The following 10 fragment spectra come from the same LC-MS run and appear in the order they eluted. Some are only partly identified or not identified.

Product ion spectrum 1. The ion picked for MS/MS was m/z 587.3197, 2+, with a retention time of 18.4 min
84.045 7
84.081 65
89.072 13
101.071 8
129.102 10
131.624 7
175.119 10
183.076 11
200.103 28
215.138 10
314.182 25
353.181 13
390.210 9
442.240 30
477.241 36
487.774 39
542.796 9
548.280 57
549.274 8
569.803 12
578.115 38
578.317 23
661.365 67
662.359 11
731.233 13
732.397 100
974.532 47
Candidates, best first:
1. AQK[GG]ALASTGGR - secure, 99%
Peak annotations: 84.045 = immonium Q-NH3 | 101.071 = immonium Q | 175.119 = y1 | 183.076 = b2-NH3 | 200.103 = b2 | 314.182 = internal K[GG]A | 390.210 = y4 | 442.240 = b3 | 477.241 = y5 | 487.774 = y9++ | 542.796 = y10-H2O++ | 548.280 = y6 | 578.317 = precursor-H2O++ | 661.365 = y7 | 732.397 = y8 | 974.532 = y9

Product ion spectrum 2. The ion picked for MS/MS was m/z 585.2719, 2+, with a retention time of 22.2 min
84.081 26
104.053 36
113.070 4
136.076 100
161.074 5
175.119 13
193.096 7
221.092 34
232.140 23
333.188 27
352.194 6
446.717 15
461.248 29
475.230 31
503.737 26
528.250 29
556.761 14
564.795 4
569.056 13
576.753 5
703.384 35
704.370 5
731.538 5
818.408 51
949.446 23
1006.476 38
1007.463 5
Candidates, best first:
1. YGMDK[GG]QTGR - secure, 99%
Peak annotations: 104.053 = immonium M | 136.076 = immonium Y | 175.119 = y1 | 193.096 = a2 | 221.092 = b2 | 232.140 = y2 | 333.188 = y3 | 352.194 = y5++ | 461.248 = y4 | 475.230 = y7++ | 503.737 = y8++ | 576.753 = precursor-NH3++ | 703.384 = y5 | 818.408 = y6 | 949.446 = y7 | 1006.476 = y8

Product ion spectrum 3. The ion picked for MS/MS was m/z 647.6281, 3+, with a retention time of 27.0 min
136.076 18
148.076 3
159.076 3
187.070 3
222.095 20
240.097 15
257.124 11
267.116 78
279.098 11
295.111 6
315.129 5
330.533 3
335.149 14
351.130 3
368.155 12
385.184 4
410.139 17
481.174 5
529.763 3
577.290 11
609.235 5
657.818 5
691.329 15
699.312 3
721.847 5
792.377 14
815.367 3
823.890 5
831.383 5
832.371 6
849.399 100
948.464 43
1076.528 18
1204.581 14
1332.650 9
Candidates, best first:
1. MYDAQQQQVGTNK[GG]C[Carbamidomethyl]R - secure, 99%
Peak annotations: 136.076 = immonium Y | 159.076 = internal GT | 187.070 = internal DA | 257.124 = internal QQ | 267.116 = a2 | 279.098 = internal YD | 295.111 = b2 | 315.129 = internal DAQ | 335.149 = y2 | 385.184 = internal QQQ | 410.139 = b3 | 481.174 = b4 | 529.763 = y8-H2O++ | 577.290 = y3 | 609.235 = b5 | 657.818 = y10-H2O++ | 691.329 = y4 | 721.847 = y11-H2O++ | 792.377 = y5 | 815.367 = y13-NH3++ | 823.890 = y13++ | 831.383 = y6-H2O | 832.371 = y6-NH3 | 849.399 = y6 | 948.464 = y7 | 1076.528 = y8 | 1204.581 = y9 | 1332.650 = y10

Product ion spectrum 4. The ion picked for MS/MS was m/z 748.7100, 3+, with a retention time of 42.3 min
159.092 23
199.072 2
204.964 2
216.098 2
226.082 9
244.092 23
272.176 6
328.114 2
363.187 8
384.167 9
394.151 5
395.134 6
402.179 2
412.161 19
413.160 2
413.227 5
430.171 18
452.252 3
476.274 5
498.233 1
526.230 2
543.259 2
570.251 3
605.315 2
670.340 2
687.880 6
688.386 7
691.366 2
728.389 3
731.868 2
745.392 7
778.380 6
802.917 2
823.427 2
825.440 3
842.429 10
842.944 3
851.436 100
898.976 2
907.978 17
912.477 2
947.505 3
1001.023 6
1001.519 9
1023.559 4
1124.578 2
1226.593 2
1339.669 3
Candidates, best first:
1. ENWLPDDK[GG]GKDKVEISEK - favoured, 70%
2. ENWLPDDKGK[GG]DKVEISEK - outside chance, 25%
Too few site-determining ions to place the modification firmly.
Peak annotations for the first candidate: 159.092 = immonium W | 216.098 = a2 | 226.082 = b2-H2O | 244.092 = b2 | 328.114 = internal PDD | 363.187 = y3 | 402.179 = a3 | 412.161 = b3-H2O | 430.171 = b3 | 476.274 = y4 | 526.230 = b4-NH3 | 543.259 = b4 | 570.251 = internal PDDK[GG] | 605.315 = y5 | 687.880 = y11++ | 688.386 = y11++ iso1 | 745.392 = y12++ | 802.917 = y13++ | 842.429 = y14-H2O++ | 851.436 = y14++ | 898.976 = y15-H2O++ | 907.978 = y15++ | 947.505 = y8 | 1001.023 = y16++ | 1001.519 = y16++ iso1

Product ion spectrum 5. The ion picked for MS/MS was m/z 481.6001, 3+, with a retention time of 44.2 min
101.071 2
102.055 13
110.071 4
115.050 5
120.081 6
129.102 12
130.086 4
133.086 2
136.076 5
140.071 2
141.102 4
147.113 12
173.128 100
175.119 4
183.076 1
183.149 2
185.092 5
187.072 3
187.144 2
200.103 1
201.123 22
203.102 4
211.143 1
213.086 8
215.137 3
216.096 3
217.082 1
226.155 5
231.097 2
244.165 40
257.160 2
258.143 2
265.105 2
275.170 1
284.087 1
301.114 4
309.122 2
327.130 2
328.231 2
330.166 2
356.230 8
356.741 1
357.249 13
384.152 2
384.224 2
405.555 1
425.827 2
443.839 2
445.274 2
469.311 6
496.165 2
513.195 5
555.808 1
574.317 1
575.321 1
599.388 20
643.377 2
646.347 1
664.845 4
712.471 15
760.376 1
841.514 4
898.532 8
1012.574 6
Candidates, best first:
1. SLETNGEIK[GG]LPK - secure, 99%
Peak annotations: 102.055 = immonium E | 129.102 = y1-H2O | 130.086 = y1-NH3 | 147.113 = y1 | 173.128 = a2 | 183.149 = internal LP-CO | 187.072 = internal GE | 201.123 = b2 | 203.102 = internal ET-CO | 211.143 = internal LP | 213.086 = internal ET-H2O | 216.096 = internal TN | 226.155 = y2-H2O | 231.097 = internal ET | 244.165 = y2 | 301.114 = internal NGE | 330.166 = b3 | 356.230 = internal IK[GG] | 356.741 = y5++ | 357.249 = y3 | 469.311 = internal IK[GG]L | 599.388 = y4 | 712.471 = y5 | 841.514 = y6 | 898.532 = y7 | 1012.574 = y8

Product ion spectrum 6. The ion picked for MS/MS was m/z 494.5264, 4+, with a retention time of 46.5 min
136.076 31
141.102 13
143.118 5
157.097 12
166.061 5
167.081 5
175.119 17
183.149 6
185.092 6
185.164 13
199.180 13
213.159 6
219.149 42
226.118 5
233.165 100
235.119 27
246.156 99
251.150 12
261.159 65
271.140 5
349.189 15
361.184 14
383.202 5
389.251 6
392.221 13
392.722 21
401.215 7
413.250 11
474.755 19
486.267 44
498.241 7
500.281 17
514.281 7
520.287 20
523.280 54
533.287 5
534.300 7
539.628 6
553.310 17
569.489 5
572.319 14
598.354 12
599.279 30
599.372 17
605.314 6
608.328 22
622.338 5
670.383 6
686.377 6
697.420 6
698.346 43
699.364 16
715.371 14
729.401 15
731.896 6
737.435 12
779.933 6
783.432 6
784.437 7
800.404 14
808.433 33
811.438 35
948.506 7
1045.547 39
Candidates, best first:
1. IFVGTK[GG]GIPHLVTHDAR - secure, 99%
Peak annotations: 157.097 = internal VG | 175.119 = y1 | 185.164 = internal LV-CO | 213.159 = internal LV | 233.165 = a2 | 235.119 = internal PH | 246.156 = y2 | 251.150 = internal HL | 261.159 = b2 | 349.189 = y9+++ | 361.184 = y3 | 383.202 = internal GTK[GG]-H2O | 401.215 = internal GTK[GG] | 413.250 = internal K[GG]GI | 474.755 = y8++ | 498.241 = y4 | 500.281 = b5-H2O | 514.281 = y9-H2O++ | 520.287 = y13+++ | 523.280 = y9++ | 572.319 = y15+++ | 599.279 = y5 | 608.328 = y11++ | 698.346 = y6 | 729.401 = y12++ | 779.933 = y13++ | 808.433 = y14++ | 811.438 = y7 | 948.506 = y8 | 1045.547 = y9

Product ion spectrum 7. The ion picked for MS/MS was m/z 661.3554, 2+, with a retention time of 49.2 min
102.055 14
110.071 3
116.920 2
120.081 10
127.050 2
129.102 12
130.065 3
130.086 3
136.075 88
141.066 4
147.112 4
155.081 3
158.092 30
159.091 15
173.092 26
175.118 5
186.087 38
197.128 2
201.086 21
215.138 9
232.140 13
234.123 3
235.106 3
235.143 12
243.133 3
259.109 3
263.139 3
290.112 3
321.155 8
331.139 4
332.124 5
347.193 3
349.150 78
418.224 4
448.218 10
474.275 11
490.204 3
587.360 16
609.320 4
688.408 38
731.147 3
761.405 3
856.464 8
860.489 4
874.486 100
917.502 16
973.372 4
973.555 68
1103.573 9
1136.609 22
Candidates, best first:
1. NAYVWTLK[GG]GR - secure, 99%
Peak annotations: 136.075 = immonium Y | 158.092 = a2 | 159.091 = immonium W | 175.118 = y1 | 186.087 = b2 | 197.128 = internal TL-H2O | 215.138 = internal TL | 232.140 = y2 | 235.106 = internal AY | 235.143 = internal YV-CO | 263.139 = internal YV | 321.155 = a3 | 331.139 = b3-H2O | 332.124 = b3-NH3 | 349.150 = b3 | 448.218 = b4 | 474.275 = y3 | 587.360 = y4 | 688.408 = y5 | 874.486 = y6 | 973.555 = y7 | 1136.609 = y8

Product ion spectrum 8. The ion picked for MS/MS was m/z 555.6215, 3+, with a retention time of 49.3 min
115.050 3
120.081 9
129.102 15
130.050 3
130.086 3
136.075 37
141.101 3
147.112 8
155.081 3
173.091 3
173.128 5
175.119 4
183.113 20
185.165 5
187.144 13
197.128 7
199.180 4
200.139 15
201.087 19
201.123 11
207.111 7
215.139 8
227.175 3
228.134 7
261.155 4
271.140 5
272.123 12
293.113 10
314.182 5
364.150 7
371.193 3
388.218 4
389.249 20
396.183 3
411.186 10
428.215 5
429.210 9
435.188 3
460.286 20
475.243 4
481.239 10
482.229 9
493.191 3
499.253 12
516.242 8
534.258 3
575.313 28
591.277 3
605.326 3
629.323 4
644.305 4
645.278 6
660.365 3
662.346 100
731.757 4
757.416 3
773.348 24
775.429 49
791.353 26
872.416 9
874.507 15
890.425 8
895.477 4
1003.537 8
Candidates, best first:
1. QVAEAYEVLSDAK[GG]K - secure, 99%
Peak annotations: 129.102 = y1-H2O | 130.086 = y1-NH3 | 136.075 = immonium Y | 147.112 = y1 | 173.091 = internal AE-CO | 173.128 = internal LS-CO | 183.113 = internal LS-H2O | 200.139 = a2 | 201.087 = internal AE | 201.123 = internal LS | 228.134 = b2 | 272.123 = internal AEA | 293.113 = internal YE | 314.182 = internal AK[GG] | 364.150 = internal EAY | 371.193 = internal VAEA | 388.218 = y6++ | 389.249 = y2 | 411.186 = b4-NH3 | 428.215 = b4 | 429.210 = internal DAK[GG] | 435.188 = internal AEAY | 460.286 = y3 | 481.239 = b5-H2O | 482.229 = b5-NH3 | 493.191 = internal EAYE | 499.253 = b5 | 516.242 = internal SDAK[GG] | 575.313 = y4 | 644.305 = b6-H2O | 662.346 = y5 | 757.416 = y6-H2O | 773.348 = b7-H2O | 775.429 = y6 | 791.353 = b7 | 872.416 = b8-H2O | 890.425 = b8 | 1003.537 = y8

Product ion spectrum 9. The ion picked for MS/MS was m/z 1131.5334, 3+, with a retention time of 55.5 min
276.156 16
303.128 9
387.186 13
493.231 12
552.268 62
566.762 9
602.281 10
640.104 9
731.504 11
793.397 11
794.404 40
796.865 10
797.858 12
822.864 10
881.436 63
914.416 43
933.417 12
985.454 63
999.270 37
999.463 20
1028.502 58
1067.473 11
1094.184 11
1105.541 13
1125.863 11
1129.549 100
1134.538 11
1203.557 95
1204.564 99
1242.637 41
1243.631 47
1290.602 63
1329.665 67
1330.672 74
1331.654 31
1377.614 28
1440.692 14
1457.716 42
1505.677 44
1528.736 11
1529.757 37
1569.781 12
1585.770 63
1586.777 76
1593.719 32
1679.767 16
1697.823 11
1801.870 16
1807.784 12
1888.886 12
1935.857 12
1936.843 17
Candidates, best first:
1. LQREEEEAFASSQSSQGAQSLTFSK[GG]FEEK - secure, 99%
Peak annotations: 276.156 = y2 | 303.128 = internal SSQ | 387.186 = y3-H2O | 493.231 = b8++ | 552.268 = y4 | 566.762 = b9++ | 602.281 = b10++ | 793.397 = y13++ | 794.404 = y5 | 796.865 = b14++ | 881.436 = y6 | 914.416 = b7 | 985.454 = b8 | 999.463 = y17-H2O++ | 1028.502 = y7 | 1067.473 = b20-NH3++ | 1125.863 = precursor-NH3+++ | 1129.549 = y8 | 1203.557 = b10 | 1204.564 = y21++ | 1242.637 = y9 | 1243.631 = y9 iso1 | 1290.602 = b11 | 1329.665 = y10 | 1330.672 = y10 iso1 | 1377.614 = b12 | 1440.692 = y11-NH3 | 1457.716 = y11 | 1505.677 = b13 | 1528.736 = y12 | 1585.770 = y13 | 1586.777 = y13 iso1 | 1679.767 = b15 | 1807.784 = b16 | 1935.857 = b18

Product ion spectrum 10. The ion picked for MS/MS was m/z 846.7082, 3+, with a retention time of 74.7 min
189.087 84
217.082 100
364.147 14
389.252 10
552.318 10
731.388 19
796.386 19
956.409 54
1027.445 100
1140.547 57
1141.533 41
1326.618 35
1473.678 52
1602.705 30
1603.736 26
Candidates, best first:
1. SEFSEENIEFWLAC[Carbamidomethyl]EDYK[GG]K - secure, 98%
Peak annotations: 189.087 = a2 | 217.082 = b2 | 364.147 = b3 | 389.252 = y2 | 552.318 = y3 | 796.386 = y5 | 956.409 = y6 | 1027.445 = y7 | 1140.547 = y8 | 1326.618 = y9 | 1473.678 = y10 | 1602.705 = y11

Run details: Sample organism: Mus musculus. Sample conditions: material: macrophages; treatment: vehicle (PBS); extract: K-ε-GG ubiquitin remnant peptide enrichment. Cleavage enzyme: trypsin. Recorded with HCD fragmentation (instrument: Q Exactive).